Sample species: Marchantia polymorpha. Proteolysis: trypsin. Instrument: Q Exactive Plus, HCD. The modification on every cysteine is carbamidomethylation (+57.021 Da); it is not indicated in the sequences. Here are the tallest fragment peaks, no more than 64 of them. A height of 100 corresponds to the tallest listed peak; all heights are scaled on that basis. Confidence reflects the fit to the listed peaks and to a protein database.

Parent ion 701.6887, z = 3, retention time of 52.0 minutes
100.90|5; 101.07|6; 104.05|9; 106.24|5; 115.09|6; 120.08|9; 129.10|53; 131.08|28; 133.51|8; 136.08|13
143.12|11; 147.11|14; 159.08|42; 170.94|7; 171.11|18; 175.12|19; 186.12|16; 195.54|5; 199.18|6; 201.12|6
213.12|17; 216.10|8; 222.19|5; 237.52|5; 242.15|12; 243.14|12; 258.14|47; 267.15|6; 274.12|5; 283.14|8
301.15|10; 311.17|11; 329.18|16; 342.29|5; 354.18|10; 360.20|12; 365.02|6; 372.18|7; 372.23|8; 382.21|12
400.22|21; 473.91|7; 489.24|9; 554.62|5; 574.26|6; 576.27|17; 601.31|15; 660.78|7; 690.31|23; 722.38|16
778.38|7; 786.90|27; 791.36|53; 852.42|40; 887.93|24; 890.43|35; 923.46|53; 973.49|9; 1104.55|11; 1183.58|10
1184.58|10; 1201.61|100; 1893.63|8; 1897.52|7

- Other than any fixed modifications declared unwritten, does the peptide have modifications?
  Modifications to report: none.

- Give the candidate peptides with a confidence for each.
  SAVAAMEGGKPTIVTNSEGQR
How sure: 99%
Other contenders: n/a

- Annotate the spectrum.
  [(101.07, "Imm-Q"), (104.05, "Imm-M"), (131.08, "a2"), (143.12, "int AV-28"), (159.08, "b2"), (171.11, "int AV"), (175.12, "y1"), (186.12, "int GK"), (201.12, "int VT"), (216.10, "int TN"), (242.15, "int AVA"), (243.14, "int GGK"), (258.14, "b3"), (274.12, "int AAM"), (311.17, "b4-18"), (329.18, "b4"), (360.20, "y3"), (372.18, "int EGGK"), (382.21, "b5-18"), (400.22, "b5"), (489.24, "y4"), (576.27, "y5"), (601.31, "y11(2+)"), (690.31, "y6"), (722.38, "y14(2+)"), (778.38, "y15-17(2+)"), (786.90, "y15(2+)"), (791.36, "y7"), (852.42, "y16(2+)"), (887.93, "y17(2+)"), (890.43, "y8"), (923.46, "y18(2+)"), (1104.55, "y10"), (1184.58, "y11-17"), (1201.61, "y11")]

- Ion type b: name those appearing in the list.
  b2, b3, b4 and b5.

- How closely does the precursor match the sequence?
  Calc. m/z 701.6881, error +0.8 ppm.

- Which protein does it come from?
  Uncharacterized protein (AXG93_1409s1230, A0A176WKT2), residues 89 to 109.

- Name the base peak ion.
  m/z: 1201.61 | Ion: y11 | Description: the last 11 residues (PTIVTNSEGQR), charge 1+